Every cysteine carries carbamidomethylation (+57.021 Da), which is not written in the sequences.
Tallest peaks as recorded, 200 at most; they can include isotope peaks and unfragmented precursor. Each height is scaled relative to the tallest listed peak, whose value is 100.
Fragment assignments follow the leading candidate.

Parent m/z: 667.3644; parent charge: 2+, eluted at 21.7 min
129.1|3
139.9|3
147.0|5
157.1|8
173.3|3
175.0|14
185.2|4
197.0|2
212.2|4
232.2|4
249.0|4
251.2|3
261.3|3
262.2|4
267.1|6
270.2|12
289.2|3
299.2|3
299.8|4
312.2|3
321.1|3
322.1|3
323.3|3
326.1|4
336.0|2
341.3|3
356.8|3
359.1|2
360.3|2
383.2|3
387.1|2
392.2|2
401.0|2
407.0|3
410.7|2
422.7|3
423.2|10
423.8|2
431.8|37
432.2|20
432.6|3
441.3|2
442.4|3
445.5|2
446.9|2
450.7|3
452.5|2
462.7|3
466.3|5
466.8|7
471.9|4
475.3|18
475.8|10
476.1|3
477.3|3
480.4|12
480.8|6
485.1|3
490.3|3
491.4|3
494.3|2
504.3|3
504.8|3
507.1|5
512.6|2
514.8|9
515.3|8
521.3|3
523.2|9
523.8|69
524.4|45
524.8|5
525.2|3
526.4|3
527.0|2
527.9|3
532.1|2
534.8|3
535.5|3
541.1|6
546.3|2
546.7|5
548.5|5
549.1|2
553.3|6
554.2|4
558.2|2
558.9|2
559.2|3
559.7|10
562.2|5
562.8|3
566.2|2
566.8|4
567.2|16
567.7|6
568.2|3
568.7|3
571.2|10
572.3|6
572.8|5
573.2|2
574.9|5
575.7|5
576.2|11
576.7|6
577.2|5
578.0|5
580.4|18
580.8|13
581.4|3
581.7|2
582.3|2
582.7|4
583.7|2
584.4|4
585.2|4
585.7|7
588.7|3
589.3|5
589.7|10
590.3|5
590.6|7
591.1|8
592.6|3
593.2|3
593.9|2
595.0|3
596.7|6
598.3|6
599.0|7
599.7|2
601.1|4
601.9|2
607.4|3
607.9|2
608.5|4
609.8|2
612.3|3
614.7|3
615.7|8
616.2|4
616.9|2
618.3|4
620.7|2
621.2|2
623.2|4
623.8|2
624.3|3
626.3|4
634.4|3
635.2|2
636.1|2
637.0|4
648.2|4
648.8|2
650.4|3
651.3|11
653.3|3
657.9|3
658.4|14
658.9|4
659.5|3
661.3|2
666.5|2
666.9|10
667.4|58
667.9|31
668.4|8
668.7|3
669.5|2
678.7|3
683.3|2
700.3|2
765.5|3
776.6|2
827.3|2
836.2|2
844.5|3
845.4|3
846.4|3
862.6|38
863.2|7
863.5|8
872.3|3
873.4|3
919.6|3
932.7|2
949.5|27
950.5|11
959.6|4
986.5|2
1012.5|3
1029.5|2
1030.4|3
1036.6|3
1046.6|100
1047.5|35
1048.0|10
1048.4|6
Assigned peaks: y(2) = 232.2; y(3) = 360.3; y(4) = 523.2; y(5) = 651.3; y(7) = 862.6; y(7)++ = 431.8; y(8) = 949.5; y(8)++ = 475.3; y(9) = 1046.6; y(9)++ = 523.8; b(7) = 683.3; y(9)-H2O++ = 514.8; b(3)-H2O = 270.2; b(2)-H2O or y(1)-H2O = 157.1; b(2) or y(1) = 175.0; y(10)++ or b(11)++ = 580.4; precursor-H2O++ = 658.4; y(8) isotope = 950.5; y(9) isotope = 1047.5
Leading candidate: SSLPSPNKYKGR, probability 99%
Error: -0.6 ppm
Matched intensity: 34%
Bond coverage: 7 of 11
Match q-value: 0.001
Organism: Chlamydomonas reinhardtii
Order not shown by the fragments: S1-L3, P6-N7, G11-R12

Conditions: organism=Chlamydomonas reinhardtii. The sample: material: cells; genotype: expressing Venus-3xFLAG-tagged chloroplast protein; treatment: anti-FLAG affinity purification; medium: TP medium, air bubbling, 150 umol photons m-2 s-1 light; extract: FLAG pull-down eluate, in-gel tryptic digest. Digestion of the proteins employed trypsin. The spectra were recorded on Orbitrap Fusion Lumos. MS2 resolution: low (0.5 m/z tolerance).